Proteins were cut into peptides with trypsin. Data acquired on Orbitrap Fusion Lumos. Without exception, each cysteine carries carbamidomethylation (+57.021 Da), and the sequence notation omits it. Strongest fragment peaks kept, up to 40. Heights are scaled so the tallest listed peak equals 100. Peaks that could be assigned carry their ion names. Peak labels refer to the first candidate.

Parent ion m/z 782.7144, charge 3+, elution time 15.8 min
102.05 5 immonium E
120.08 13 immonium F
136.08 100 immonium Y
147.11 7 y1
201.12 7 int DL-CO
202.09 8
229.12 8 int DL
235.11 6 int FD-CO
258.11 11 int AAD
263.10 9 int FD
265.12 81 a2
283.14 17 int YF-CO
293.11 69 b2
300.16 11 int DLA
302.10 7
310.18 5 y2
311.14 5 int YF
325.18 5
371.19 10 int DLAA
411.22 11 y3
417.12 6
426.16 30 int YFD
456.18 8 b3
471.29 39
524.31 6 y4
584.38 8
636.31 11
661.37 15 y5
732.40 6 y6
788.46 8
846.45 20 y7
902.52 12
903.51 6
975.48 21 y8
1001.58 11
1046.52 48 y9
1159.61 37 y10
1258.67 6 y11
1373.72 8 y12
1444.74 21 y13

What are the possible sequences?
YEYFDLAADVLAENAHLTYK (99%)

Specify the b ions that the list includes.
b2 and b3.

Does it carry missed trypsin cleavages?
None present.